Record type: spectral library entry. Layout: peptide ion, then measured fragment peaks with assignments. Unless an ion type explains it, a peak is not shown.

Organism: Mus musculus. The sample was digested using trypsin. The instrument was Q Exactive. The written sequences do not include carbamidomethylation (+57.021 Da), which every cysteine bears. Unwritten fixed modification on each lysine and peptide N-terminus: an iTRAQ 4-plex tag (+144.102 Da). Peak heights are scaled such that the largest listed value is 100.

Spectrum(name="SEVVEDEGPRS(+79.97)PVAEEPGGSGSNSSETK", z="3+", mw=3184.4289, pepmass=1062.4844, masses=[145.11,155.08,201.09,204.15,232.14,291.21,333.19,361.18,392.26,432.26,460.25,503.30,521.31,531.33,559.32,608.34,617.30,626.30,656.32,688.37,695.37,803.39,809.41,854.42,896.44,918.94,919.44,953.47,989.46,1024.49,1040.50,1078.52,1079.01,1097.52,1143.05,1154.54,1233.57,1251.59,1265.07], heights=[21.7,5.1,3.6,9.4,22.0,45.4,10.4,77.1,51.2,18.5,100.0,4.2,9.9,3.9,28.8,16.0,14.8,13.3,26.5,16.7,20.5,31.6,9.2,7.9,10.9,3.5,4.5,14.4,4.0,3.8,8.1,5.1,8.7,9.1,4.3,14.4,9.2,43.0,8.7], label=["intact tag","int GP","int AE","a1","b1","y1","a2","b2","y2","a3","b3","y3-H2O","y3","a4","b4","y4","y12-H2O++","y12++","b11-H3PO4++","b5","y5","b6","y6","b15-H3PO4++","y7","b16-H3PO4++","b16-H3PO4++ isotope","y8","b8","b19-H3PO4++","y9","y21-H3PO4++","y21-H3PO4++ isotope","y10","y22-H3PO4++","y11","y12-H2O","y12","y24-H3PO4++"])
Confidence: firm, 99%

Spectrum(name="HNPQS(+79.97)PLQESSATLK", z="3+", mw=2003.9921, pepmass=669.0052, masses=[101.07,102.06,110.07,145.11,183.15,211.14,230.11,240.10,258.11,282.17,291.21,339.20,345.68,394.20,396.21,404.30,450.74,495.27,505.35,514.77,576.39,621.32,663.42,690.34,732.43,750.45,787.40,879.49,900.48,1007.54], heights=[23.2,5.7,17.4,24.1,22.2,7.1,4.6,6.6,7.2,5.3,100.0,5.7,46.2,44.4,63.5,61.5,14.9,11.6,45.9,13.0,27.6,30.9,20.6,43.5,4.9,35.8,5.1,25.2,5.7,6.6], label=["imm(Q)","imm(E)","imm(H)","intact tag","int PL-CO","int PL","int QE-CO","int QE-H2O","int QE","b1","y1","int PLQ","b5-H3PO4++","b6-H3PO4++","b2","y2","b7-H3PO4++","y8-H2O++","y3","b8-H3PO4++","y4","b4","y5","b5-H3PO4","y6-H2O","y6","b6-H3PO4","y7","b7-H3PO4","y8"])
Confidence: firm, 99%